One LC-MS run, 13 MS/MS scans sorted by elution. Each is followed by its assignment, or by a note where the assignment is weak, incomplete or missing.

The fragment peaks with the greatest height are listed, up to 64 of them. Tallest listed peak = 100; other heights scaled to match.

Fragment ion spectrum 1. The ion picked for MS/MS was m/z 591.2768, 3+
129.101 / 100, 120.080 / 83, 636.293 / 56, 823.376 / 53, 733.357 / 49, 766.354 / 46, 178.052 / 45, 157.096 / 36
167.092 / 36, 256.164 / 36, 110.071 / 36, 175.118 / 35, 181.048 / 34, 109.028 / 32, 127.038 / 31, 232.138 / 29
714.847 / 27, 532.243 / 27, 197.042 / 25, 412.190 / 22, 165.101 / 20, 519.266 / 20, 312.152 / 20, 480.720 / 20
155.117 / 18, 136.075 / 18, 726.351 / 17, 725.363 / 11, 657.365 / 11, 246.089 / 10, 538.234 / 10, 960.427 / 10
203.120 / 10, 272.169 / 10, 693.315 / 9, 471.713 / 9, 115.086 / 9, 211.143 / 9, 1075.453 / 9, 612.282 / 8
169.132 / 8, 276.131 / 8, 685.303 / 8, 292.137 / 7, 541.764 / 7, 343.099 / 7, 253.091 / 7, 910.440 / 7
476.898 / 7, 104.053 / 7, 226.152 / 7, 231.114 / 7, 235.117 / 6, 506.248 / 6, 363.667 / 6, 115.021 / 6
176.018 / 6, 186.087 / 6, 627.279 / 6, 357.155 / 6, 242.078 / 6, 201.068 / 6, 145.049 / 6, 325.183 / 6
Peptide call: GVVMNPVDHPH[+57.0215]GGGEGR (moderate, 65%)
Ion assignments: Imm-M 104.053; Imm-H 110.071; a2 129.101; b2 157.096; y1 175.118; int. VM-CO 203.120; int. VM 231.114; y2 232.138; int. HP 235.117; int. MN 246.089; int. DH 253.091; b3 256.164; int. PH[+57.0215] 292.137; int. PVD 312.152; y7++ 363.667; y8++ 412.190; y9-H2O++ 471.713; y9++ 480.720; y6 532.243; y10++ 538.234; b11-NH3++ 612.282; y12-H2O++ 627.279; y12++ 636.293; y13++ 693.315; y8 823.376; y9 960.427; y10 1075.453

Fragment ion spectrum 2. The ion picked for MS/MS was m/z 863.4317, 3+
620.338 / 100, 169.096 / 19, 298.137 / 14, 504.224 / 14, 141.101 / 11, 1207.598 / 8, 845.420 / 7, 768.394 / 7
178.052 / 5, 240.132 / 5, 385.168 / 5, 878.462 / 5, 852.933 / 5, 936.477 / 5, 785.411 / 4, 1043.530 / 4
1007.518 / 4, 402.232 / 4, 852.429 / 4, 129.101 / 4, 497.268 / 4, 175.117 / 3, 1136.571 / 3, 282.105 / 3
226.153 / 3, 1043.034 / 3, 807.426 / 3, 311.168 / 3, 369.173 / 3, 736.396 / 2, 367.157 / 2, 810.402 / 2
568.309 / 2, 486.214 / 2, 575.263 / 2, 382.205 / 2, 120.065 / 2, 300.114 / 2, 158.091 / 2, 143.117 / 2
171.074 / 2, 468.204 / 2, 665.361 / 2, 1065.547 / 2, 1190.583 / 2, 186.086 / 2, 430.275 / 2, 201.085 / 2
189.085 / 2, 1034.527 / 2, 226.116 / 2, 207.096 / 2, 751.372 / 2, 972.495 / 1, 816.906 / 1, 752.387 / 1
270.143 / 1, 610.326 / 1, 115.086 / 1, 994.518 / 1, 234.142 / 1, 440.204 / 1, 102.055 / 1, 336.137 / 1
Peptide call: KPQQQSAPAAEAPKAEAPAAAAPAEST (very strong, 99%)
Protein: Small ribosomal subunit protein uS3 (rpsC, Q9L0D4)
Position in protein: 247-273
Peptide ends: one end was not made by the enzyme
Ion assignments: y1-H2O 102.055; y1 120.065; b3-NH3++ 169.096; y2-H2O 189.085; y2 207.096; b2 226.153; int. APA 240.132; int. EAP 298.137; int. APAA 311.168; y3 336.137; int. PAAE 369.173; int. PAAAA 382.205; int. PAES 385.168; y5-H2O 486.214; int. PKAEA 497.268; y5 504.224; y6 575.263; b5 610.326; b7-NH3 751.372; b15++ 752.387; b7 768.394; b16++ 816.906; b17++ 852.429; b17++ isotope 852.933; b9 936.477; b10 1007.518; b22-NH3++ 1034.527; b22++ 1043.034; b22++ isotope 1043.530; b11 1136.571; b12-NH3 1190.583; b12 1207.598

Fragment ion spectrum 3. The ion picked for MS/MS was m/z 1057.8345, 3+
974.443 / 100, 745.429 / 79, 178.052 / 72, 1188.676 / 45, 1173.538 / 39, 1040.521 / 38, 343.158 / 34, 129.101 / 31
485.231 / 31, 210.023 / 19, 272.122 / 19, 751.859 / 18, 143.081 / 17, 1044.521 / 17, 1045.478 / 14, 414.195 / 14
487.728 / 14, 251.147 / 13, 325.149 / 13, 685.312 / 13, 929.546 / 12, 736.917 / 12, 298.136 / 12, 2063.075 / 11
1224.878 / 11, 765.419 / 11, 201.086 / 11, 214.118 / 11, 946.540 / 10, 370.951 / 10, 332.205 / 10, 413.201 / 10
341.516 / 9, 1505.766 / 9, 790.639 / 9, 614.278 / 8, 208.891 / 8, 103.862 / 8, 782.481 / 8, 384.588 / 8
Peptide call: AAAEAAAEAAGAETAKPAEESVGAAPEEQSAASR isolated at M+2 (strong, 90%)
Protein: Ribonuclease E (SCO2599, Q9L1H8)
Position in protein: 310-343
Ion assignments: b2 143.081; b3 214.118; int. AAE 272.122; int. PAE 298.136; b4-H2O 325.149; b4 343.158; b5 414.195; b6 485.231; y9++ 487.728; b8 685.312; y9 974.443; y10 1045.478; y12 1173.538

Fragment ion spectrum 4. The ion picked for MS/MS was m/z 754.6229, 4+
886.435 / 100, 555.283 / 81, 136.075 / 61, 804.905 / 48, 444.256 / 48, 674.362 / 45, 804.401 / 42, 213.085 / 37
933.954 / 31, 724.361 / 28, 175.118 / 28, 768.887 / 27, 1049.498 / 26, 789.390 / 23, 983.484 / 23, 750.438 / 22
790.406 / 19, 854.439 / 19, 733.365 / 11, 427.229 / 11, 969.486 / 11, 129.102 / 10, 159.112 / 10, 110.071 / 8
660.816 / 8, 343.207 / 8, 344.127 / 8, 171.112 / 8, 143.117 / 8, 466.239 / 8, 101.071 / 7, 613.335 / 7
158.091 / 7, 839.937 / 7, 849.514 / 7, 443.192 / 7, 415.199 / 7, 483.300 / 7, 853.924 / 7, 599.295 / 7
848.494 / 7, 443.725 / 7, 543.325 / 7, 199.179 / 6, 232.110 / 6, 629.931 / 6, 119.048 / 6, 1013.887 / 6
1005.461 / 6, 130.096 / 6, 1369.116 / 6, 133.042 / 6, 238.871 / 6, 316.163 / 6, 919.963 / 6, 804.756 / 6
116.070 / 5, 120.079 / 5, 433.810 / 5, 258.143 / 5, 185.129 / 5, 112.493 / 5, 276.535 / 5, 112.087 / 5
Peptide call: SVRPDPTDRTAPATAAVC[+57.0215]VYPDMVPTAR isolated at M+1 (strong, 90%)
Protein: Deoxyribose-phosphate aldolase (SCO4914, Q9AD83)
Position in protein: 97-124
Ion assignments: Imm-R-NH3 112.087; Imm-C(cam) 133.042; Imm-Y 136.075; int. AV-CO 143.117; y1-NH3 158.091; a2 159.112; int. AV 171.112; y1 175.118; int. PD 213.085; b3 343.207; int. PDM 344.127; y4-NH3 427.229; int. PDMV 443.192; y8++ 443.725; y4 444.256; int. RPDP 466.239; y5 543.325; b5 555.283; y6 674.362; b14-H2O++ 724.361; b14++ 733.365; b15++ 768.887; y7 789.390; b16++ 804.401; b16++ isotope 804.905; b17++ 853.924; y8 886.435; b18++ 933.954; b19++ 983.484; y9 1049.498

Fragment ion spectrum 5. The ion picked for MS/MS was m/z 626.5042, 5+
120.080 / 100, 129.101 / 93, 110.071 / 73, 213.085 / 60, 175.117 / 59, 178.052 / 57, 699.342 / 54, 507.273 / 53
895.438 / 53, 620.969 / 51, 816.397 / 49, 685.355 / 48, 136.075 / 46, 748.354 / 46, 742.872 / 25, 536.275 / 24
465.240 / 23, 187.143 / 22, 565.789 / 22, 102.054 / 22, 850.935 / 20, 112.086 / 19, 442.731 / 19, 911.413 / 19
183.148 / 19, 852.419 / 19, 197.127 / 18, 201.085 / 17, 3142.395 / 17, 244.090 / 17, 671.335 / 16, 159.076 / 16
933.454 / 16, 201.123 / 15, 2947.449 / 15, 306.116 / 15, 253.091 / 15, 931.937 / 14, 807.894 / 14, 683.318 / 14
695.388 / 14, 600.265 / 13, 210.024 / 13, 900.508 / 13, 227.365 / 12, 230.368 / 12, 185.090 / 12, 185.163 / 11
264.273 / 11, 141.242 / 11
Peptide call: VLHDAYPDINEASAFDQIDKAPEERQR isolated at M+1 (strong, 85%)
Protein: Elongation factor Tu-1 (tuf1, P40174)
Position in protein: 35-61
Ion assignments: Imm-E 102.054; Imm-H 110.071; Imm-R-NH3 112.086; Imm-F 120.080; Imm-Y 136.075; int. AS 159.076; y1 175.117; int. PD-CO 185.090; a2 185.163; int. EA 201.085; int. PD 213.085; int. NE 244.090; int. HD 253.091; b4 465.240; y8++ 507.273; b5 536.275; y16+++ 620.969; y11++ 685.355; b6 699.342; y12++ 742.872; b20+++ 748.354; y13-NH3++ 807.894; y13++ 816.397; y15++ 895.438; b8 911.413

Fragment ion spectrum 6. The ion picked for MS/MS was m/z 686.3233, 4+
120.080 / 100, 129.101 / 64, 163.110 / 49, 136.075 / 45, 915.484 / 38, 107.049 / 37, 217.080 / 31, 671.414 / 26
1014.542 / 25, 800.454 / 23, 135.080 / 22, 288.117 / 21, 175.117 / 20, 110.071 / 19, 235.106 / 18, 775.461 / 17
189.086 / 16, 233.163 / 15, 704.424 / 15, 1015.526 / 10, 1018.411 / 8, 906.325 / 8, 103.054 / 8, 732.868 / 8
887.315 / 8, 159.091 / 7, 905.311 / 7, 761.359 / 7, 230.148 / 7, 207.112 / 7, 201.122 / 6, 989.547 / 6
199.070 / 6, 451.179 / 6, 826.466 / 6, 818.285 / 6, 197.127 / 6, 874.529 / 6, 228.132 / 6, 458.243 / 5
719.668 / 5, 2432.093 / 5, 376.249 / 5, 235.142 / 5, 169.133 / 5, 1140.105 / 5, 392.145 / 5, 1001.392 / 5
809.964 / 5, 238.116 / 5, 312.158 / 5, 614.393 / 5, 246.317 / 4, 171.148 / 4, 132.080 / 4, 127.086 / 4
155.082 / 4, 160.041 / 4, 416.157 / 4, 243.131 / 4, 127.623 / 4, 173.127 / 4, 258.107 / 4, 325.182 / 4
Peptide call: YDHTDADSLFISEAYVDEGPTLKR (strong, 90%)
Protein: Large ribosomal subunit protein uL22 (rplV, Q9L0D5)
Position in protein: 62-85
Peptide ends: one end was not made by the enzyme
Ion assignments: Imm-H 110.071; Imm-F 120.080; int. GP-CO 127.086; Imm-Y 136.075; int. GP 155.082; int. SL-CO 173.127; y1 175.117; int. TD-CO 189.086; int. TD-H2O 199.070; int. SL 201.122; int. AY-CO 207.112; int. TD 217.080; int. AY 235.106; int. TDA 288.117; b3 416.157; int. SEAY 451.179; y8++ 458.243; y5 614.393; y6 671.414; y13++ 732.868; y7 800.454; b7 818.285; b8-H2O 887.315; b8 905.311; y8 915.484; y9 1014.542; b9 1018.411

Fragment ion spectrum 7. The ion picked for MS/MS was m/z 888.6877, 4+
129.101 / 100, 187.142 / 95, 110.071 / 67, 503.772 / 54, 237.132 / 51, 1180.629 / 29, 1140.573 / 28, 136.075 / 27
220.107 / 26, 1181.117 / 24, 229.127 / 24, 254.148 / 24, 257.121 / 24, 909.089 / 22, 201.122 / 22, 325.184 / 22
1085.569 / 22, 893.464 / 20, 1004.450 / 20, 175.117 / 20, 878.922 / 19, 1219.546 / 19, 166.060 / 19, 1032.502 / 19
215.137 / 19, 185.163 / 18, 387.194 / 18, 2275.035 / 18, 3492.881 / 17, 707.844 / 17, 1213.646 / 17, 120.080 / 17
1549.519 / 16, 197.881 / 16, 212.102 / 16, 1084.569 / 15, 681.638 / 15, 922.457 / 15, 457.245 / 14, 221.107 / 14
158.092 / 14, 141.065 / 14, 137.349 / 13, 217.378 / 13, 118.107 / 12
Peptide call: GGAALSIASVTGKPIM[+15.9949]FASNGEKLDDFDAFHPDR isolated at M+1 (weak, 60%)
Ion assignments: Imm-H 110.071; Imm-F 120.080; a3 158.092; y1 175.117; a4 229.127; b4 257.121; y3 387.194; y8 1004.450; y21++ 1219.546

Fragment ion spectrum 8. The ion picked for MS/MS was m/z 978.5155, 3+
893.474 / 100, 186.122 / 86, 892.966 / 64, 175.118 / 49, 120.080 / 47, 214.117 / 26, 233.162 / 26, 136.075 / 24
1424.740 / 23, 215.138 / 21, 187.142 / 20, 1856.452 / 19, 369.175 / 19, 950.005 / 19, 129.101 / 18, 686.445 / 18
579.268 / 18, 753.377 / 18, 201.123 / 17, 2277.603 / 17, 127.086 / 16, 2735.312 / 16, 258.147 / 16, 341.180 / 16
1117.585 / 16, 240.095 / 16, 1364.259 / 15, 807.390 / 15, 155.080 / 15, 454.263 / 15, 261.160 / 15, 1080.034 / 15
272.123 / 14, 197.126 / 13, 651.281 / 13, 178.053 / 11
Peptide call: LTSGIEVTAYIPGEGHN[+0.9840]LQEHSIVLVR (very weak, 35%); alternatively LTSGIEVTAYIPGEGHNLQ[+0.9840]EHSIVLVR (very weak, 15%)
Ion assignments (best match): Imm-Y 136.075; y1 175.118; a2 187.142; b2-H2O 197.126; b2 215.138; b4-H2O 341.180; b5-H2O 454.263; y6 686.445; y16++ 893.474; y17++ 950.005; y20++ 1117.585

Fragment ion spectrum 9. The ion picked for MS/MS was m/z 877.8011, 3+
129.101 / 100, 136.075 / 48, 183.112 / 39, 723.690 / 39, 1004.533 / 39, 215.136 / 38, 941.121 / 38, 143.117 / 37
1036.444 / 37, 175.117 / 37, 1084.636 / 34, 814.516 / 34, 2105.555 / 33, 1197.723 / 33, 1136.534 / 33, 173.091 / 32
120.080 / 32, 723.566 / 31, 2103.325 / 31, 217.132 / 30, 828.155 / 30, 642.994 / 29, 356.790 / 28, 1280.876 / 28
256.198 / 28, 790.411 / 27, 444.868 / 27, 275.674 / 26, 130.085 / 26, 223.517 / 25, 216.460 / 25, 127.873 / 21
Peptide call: KTDDVAGDGTTTATVLAQALVKEGLR isolated at M+1 (weak, 60%)
Ion assignments: b3++ 173.091; y1 175.117; y7 814.516; y10 1084.636; y11 1197.723

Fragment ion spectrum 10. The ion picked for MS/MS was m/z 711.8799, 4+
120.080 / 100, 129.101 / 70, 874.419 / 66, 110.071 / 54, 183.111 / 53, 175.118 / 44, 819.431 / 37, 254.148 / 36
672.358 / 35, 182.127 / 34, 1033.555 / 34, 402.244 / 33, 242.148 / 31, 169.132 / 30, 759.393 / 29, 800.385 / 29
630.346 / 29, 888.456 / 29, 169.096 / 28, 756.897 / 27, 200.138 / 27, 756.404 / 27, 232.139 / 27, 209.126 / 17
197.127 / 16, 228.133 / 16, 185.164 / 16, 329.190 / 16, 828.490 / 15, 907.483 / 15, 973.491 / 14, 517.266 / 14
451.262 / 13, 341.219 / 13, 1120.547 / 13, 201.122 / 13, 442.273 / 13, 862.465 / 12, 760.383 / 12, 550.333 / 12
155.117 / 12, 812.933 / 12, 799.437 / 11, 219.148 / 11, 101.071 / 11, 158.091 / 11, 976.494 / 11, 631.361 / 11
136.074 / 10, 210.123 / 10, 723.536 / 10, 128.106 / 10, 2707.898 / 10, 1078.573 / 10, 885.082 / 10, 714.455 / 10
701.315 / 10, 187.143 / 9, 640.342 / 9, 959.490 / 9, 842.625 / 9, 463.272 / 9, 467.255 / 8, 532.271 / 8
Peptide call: VRDLFEQAKANAPAIVFVDEIDAVGR isolated at M+1 (very strong, 99%)
Protein: ATP-dependent zinc metalloprotease FtsH (ftsH, Q9X8I4)
Position in protein: 241-266
Ion assignments: Imm-Q 101.071; b2-NH3++ 120.080; y1-NH3 158.091; int. AP 169.096; y1 175.118; int. AK 200.138; int. AVG 228.133; y2 232.139; y4 402.244; b4-NH3 467.255; y5 517.266; y6 630.346; b5 631.361; b12++ 672.358; b14++ 756.404; y7 759.393; b6 760.383; b15++ 812.933; b16++ 862.465; y8 874.419; b7 888.456; b8 959.490; y9 973.491; y20-H2O++ 1033.555; y10 1120.547

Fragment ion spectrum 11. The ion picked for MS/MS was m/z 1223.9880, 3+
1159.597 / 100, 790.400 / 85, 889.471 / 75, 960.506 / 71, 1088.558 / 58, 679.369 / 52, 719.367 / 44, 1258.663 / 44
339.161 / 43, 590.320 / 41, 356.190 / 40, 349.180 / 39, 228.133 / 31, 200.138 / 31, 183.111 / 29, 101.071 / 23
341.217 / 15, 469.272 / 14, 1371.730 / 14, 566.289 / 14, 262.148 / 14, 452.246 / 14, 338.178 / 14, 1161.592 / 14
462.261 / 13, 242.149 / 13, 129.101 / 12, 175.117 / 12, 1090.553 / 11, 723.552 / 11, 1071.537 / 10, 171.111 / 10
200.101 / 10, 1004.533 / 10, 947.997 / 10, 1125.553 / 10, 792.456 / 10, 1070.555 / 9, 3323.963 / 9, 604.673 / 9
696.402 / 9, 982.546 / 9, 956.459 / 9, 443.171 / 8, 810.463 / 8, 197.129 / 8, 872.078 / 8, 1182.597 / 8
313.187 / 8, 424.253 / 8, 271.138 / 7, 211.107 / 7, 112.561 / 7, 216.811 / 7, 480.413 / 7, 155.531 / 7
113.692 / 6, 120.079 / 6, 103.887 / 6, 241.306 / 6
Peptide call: PHVAGNSLGGLLALGLGHENLVRSVTALSPAGFWTR isolated at M+2 (weak, 45%); alternatively GLAWLDLMTSLGLGGC[+57.0215]LADDMGLGKTVTVIALHLR isolated at M+2 (very weak, 10%); alternatively IPQPAGGPPPEPPRPPRPPDAGTGTEPALRRGLYR isolated at M+2 (very weak, 10%)
Ion assignments (best match): Imm-F 120.079; y1 175.117; y6-H2O 719.367; y10-NH3 1088.558; y20-H2O++ 1090.553

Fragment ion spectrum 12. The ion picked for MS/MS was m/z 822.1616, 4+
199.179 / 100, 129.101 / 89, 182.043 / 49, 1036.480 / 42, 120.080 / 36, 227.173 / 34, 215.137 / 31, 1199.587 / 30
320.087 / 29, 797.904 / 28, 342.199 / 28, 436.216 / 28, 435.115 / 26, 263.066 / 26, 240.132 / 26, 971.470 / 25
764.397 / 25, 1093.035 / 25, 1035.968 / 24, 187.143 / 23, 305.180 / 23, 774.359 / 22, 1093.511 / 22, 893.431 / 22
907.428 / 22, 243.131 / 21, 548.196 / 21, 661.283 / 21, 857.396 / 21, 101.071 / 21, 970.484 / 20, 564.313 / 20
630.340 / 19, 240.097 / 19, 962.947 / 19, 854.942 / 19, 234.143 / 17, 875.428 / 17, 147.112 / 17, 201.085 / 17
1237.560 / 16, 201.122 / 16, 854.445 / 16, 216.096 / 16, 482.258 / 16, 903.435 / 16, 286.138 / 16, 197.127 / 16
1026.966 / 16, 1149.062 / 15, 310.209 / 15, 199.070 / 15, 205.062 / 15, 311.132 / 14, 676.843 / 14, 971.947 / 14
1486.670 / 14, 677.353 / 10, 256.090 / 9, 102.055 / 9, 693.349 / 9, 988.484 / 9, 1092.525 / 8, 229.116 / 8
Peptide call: ILDM[+15.9949]GDLLTLIEQAEKTFSQEEAEKMASK isolated at M+1 (very strong, 99%)
Protein: Signal recognition particle protein (ffh, O69874)
Position in protein: 330-358
Ion assignments: Imm-Q 101.071; Imm-E 102.055; Imm-F 120.080; y1-H2O 129.101; y1 147.112; int. LT-CO 187.143; int. LT-H2O 197.127; a2 199.179; int. AE 201.085; int. LD-CO 201.122; int. M[+15.9949]G 205.062; int. LT 215.137; int. SQ 216.096; b2 227.173; int. LD 229.116; y2 234.143; int. IE 243.131; int. DM[+15.9949] 263.066; int. GDL 286.138; y3 305.180; int. DM[+15.9949]G 320.087; b3 342.199; int. DM[+15.9949]GD 435.115; y4 436.216; b5-CH4SO 482.258; y5 564.313; b6 661.283; y6 693.349; y7 764.397; b7 774.359; y8-H2O 875.428; y8 893.431; y16++ 907.428; y17-NH3++ 962.947; b9-H2O 970.484; y17++ 971.470; b9 988.484; y18-H2O++ 1026.966; y18++ 1035.968; y19++ 1092.525; y19++ isotope 1093.035; y20++ 1149.062; y21++ 1199.587; y11 1237.560

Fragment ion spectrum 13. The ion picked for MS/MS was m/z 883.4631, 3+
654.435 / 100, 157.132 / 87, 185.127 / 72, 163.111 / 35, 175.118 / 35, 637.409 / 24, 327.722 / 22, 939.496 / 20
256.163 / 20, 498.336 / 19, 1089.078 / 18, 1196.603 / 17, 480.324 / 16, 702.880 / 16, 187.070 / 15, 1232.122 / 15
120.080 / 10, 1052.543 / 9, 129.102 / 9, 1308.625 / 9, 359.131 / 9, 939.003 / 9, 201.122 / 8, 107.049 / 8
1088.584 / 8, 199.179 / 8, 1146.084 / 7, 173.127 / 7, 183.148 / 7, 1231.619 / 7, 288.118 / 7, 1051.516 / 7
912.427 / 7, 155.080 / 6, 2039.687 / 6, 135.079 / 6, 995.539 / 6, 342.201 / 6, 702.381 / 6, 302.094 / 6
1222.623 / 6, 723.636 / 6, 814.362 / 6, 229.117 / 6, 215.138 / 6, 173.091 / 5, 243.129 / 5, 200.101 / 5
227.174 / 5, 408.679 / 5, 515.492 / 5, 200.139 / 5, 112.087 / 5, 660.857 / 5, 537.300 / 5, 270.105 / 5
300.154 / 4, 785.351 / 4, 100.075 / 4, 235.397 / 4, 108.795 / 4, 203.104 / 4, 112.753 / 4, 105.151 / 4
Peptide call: ALATDADLLLMDESFSALDPLIRR isolated at M+2 (strong, 90%)
Protein: Glycine betaine transport ATP-binding protein (opuAA, Q9RJ80)
Position in protein: 178-201
Ion assignments: Imm-R-NH3 112.087; Imm-F 120.080; int. AT-H2O 155.080; a2 157.132; int. AT 173.091; y1 175.118; b2 185.127; int. DA 187.070; int. LL-CO 199.179; int. DL-CO 201.122; int. LL 227.174; int. DL 229.117; b3 256.163; int. ATD-H2O 270.105; int. ATD 288.118; int. ADL 300.154; int. DAD 302.094; y5++ 327.722; int. DLL 342.201; int. PLIR 480.324; y5-NH3 637.409; y5 654.435; y12++ 702.381; y12++ isotope 702.880; y18++ 1052.543; y22-H2O++ 1222.623; y22++ 1231.619; y22++ isotope 1232.122

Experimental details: The origin of the sample is Streptomyces coelicolor A3(2). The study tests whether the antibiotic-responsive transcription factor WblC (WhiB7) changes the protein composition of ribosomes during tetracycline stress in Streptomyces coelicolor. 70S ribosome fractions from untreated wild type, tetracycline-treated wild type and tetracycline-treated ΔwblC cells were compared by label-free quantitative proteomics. Conditions of this sample: strain: A3(2); material: 70S ribosome fraction; genotype: wild type; treatment: untreated. Proteins were digested with trypsin. Tandem mass spectra were obtained on Q Exactive by means of HCD fragmentation.